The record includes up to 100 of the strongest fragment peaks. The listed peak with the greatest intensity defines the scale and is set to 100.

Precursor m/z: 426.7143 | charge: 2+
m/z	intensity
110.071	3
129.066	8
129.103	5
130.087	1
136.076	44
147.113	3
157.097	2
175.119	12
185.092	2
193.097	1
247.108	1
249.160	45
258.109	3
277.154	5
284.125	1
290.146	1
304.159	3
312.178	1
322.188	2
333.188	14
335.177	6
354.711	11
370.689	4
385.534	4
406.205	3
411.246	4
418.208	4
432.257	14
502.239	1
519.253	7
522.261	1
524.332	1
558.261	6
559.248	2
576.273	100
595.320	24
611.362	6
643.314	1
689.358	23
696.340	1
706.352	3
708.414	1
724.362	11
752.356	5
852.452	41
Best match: YIGE[Carbamidomethyl]SAR
Chance of being right: 0.55
Alternative assignments: YLGTQDR (confidence 0.35)
Precursor neutral mass: 851.414 Da
Peak identities (best match):
- y1, 175.119
- y3, 333.188
- y4, 519.253
- y5, 576.273
- y6, 689.358
- b2, 277.154
- y5-H2O, 558.261
- y5-NH3, 559.248
- a2, 249.160
- Y immonium, 136.076

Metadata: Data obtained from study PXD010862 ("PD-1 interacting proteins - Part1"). Sample origin: Mus musculus. Short-term expanded CD4+ T cells were lysed in n-dodecyl-β-maltoside buffer. Affinity purification was on Strep-Tactin beads with D-biotin elution, then tryptic digestion. Analysis was on an Orbitrap Fusion Lumos using DDA HCD for the spectral library and SWATH-MS for quantification. The sample: material: CD4+ effector T cells; extract: Strep-Tactin affinity purification of PD-1 complexes. Digestion of the proteins employed trypsin. These spectra were measured on Orbitrap Fusion Lumos. Note that fragments of known charge are reported as if singly charged.